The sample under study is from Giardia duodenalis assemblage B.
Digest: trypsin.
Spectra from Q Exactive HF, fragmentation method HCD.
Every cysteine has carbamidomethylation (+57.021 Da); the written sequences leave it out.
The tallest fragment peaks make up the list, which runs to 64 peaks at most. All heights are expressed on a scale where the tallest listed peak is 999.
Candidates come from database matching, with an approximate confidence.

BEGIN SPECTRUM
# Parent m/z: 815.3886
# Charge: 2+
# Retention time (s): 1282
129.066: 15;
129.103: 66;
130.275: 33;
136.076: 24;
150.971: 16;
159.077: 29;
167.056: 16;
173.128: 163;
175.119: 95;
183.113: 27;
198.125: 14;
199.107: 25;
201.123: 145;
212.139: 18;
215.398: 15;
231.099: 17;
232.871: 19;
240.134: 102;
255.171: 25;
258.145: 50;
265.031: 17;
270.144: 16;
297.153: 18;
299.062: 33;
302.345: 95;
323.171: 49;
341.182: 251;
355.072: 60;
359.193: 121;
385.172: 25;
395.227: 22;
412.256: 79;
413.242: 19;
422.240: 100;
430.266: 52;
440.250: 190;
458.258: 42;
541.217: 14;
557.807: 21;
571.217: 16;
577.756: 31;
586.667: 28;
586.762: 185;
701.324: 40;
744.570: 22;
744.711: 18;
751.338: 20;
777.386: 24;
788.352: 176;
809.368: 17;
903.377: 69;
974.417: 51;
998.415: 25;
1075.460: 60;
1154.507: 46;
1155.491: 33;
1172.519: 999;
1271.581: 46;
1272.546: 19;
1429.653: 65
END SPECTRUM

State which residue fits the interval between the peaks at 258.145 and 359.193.
It works out to 101.048, which fits threonine (T) (residue mass 101.048).

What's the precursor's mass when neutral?
1628.763 Da, the result of (m/z minus 1.00728) times 2.

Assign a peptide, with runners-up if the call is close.
TVGTVPTADSPENADR
Match confidence: secure, 99%
Alternatives: none found

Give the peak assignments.
159.08: internal-GT, 173.13: a2, 175.12: y1, 183.11: b2-H2O, 199.11: internal-PT, 201.12: b2, 240.13: b3-H2O, 258.15: b3, 270.14: internal-PTA, 341.18: b4-H2O, 359.19: b4, 385.17: internal-PTAD, 430.27: a5, 440.25: b5-H2O, 458.26: b5, 577.76: y11-H2O++, 586.76: y11++, 701.32: y6, 788.35: y7, 903.38: y8, 974.42: y9, 1075.46: y10, 1154.51: y11-H2O, 1155.49: y11-NH3, 1172.52: y11, 1271.58: y12, 1429.65: y14

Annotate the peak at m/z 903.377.
The ion observed at m/z 903.377 is y8. It represents the last 8 residues (DSPENADR), charge 1+.

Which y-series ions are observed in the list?
y1, y6, y7, y8, y9, y10, y11, y12 and y14.

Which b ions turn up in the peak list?
b2, b3, b4 and b5.

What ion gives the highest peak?
m/z 1172.519 represents y11, namely the last 11 residues (PTADSPENADR), charge 1+.